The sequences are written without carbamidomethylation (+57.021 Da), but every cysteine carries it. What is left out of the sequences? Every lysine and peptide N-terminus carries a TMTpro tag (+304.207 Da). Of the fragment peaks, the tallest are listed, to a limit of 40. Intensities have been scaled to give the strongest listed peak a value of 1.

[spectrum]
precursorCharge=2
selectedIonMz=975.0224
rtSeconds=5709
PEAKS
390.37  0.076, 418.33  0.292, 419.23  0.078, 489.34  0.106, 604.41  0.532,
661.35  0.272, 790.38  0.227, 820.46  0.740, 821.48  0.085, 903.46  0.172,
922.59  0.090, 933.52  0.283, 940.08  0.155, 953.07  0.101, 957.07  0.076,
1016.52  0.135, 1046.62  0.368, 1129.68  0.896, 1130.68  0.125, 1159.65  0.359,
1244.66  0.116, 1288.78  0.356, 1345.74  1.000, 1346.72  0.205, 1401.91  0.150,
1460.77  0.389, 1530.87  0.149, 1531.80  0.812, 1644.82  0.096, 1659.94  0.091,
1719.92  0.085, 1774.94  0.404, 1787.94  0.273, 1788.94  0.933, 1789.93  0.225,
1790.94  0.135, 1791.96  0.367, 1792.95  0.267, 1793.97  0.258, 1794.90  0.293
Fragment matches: a1 (390.37), b1 (418.33), y3 (419.23), b2 (489.34), b3 (604.41), y5 (661.35), y6 (790.38), b5 (820.46), b5 13C (821.48), y7 (903.46), b6 (933.52), y8 (1016.52), b7 (1046.62), y9 (1129.68), y9 13C (1130.68), b8 (1159.65), y10 (1244.66), b9 (1288.78), y11 (1345.74), y11 13C (1346.72), b10 (1401.91), y12 (1460.77), b11 (1530.87), y13 (1531.80), b12 (1659.94), b13 (1774.94)
Top hit: LADTDLLIEIEEDR
Assignment confidence: near certain
PTMs: only the fixed ones; Formula: C78[13C]7H142N18[15N]2O31; Calculated mass: 1948.0325 Da; Explained intensity: 72%; Bond coverage: 13 of 13; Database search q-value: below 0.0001; Species: Streptomyces formicae

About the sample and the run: Sample source (organism): Streptomyces formicae. Sample conditions: material: whole-cell biomass; medium: SFM agar; time: 5 days growth. Digested with trypsin. Spectra were recorded on Orbitrap Eclipse using CID fragmentation. Fragment masses are of low resolution, good to about 0.5 m/z.